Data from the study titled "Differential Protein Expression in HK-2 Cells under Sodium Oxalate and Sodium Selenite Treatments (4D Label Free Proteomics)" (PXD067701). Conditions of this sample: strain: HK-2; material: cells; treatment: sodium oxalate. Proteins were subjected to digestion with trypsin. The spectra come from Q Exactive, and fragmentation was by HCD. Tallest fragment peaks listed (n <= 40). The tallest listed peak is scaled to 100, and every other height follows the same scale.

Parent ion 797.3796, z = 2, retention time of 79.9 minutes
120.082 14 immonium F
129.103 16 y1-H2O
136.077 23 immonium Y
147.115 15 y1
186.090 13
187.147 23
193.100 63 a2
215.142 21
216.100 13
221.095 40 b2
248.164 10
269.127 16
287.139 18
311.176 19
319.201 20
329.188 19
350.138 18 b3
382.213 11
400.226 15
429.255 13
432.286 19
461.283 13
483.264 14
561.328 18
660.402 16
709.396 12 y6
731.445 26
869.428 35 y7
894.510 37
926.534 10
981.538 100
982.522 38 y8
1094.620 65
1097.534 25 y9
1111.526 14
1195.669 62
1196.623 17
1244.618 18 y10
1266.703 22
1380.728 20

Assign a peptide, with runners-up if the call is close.
1) GYEFDIC(+57.02)FTSVQK, probability 0.99

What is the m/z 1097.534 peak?
Ion y9 is the peak at m/z 1097.534: the last 9 residues (DICFTSVQK), charge 1+.

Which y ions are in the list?
y1, y6, y7, y8, y9 and y10.

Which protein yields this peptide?
Phosphoglycerate mutase 1 (PGAM1, P18669), residues 49 to 61.

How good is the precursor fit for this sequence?
The error is +16.6 ppm, given a calculated m/z of 797.3663.